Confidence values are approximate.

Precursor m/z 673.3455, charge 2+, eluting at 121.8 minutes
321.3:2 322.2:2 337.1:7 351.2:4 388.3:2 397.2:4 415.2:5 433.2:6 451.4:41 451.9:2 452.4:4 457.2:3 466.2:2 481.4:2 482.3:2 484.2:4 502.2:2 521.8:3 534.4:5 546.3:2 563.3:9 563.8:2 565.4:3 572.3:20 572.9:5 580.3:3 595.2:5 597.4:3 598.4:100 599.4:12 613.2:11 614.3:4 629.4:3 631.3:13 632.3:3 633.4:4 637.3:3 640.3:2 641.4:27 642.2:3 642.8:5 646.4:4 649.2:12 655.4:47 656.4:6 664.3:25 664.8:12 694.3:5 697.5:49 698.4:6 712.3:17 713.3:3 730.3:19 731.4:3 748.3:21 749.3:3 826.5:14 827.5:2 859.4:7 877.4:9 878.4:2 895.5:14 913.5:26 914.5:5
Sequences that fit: {"TTTESEVM[Oxidation]K[TMTpro]": "high"}
Molecular formula: C49[13C]7H97N11[15N]2O22S | Monoisotopic mass: 1344.6767 Da | Error: -0.2 ppm | Matched intensity: 64% | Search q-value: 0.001 | Protein's organism: Homo sapiens | Measured neutral mass: 1344.676 Da
Assignments: 451.4 = y1 | 598.4 = y2 | 697.5 = y3 | 826.5 = y4 | 913.5 = y5 | 572.3 = y7++ | 433.2 = b4 | 649.2 = b6 | 748.3 = b7 | 895.5 = b8 | 563.3 = y7-H2O++ | 415.2 = b4-H2O | 502.2 = b5-H2O | 631.3 = b6-H2O | 730.3 = b7-H2O | 877.4 = b8-H2O | 664.3 = precursor-H2O++ | 599.4 = y2 isotope | 632.3 = b6-H2O isotope | 698.4 = y3 isotope | 731.4 = b7-H2O isotope | 749.3 = b7 isotope | 827.5 = y4 isotope | 878.4 = b8-H2O isotope | 914.5 = y5 isotope

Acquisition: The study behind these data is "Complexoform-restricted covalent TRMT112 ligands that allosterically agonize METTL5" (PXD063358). The biological material was derived from Homo sapiens. Chemical proteomic (activity-based protein profiling) study of bicyclopyrrolidine acrylamide stereoprobes to find proteins they engage stereoselectively in human cancer cells, leading to a TRMT112 ligand that acts only in the METTL5 complex. These runs are fractions of one TMT multiplex from protein-directed ABPP in Ramos cells pretreated with non-alkyne competitors or DMSO and then with stereomatched alkyne probes. Sample details: strain: Ramos; material: cells; extract: streptavidin enrichment of probe-labelled proteins (protein-directed ABPP); method: TMT multiplex, MS3, Orbitrap; multiplexed conditions: DMSO or competitors FWG-1A, FWG-1B, FWG-2A, FWG-2B (50 µM, 3 h) followed by alkyne probes FWG-3A, FWG-3B, FWG-4A, FWG-4B (10 µM, 1 h); fraction: 02. Cleavage enzyme: trypsin. Frag. method: CID. The fragment scans are low resolution (about ±0.5 m/z).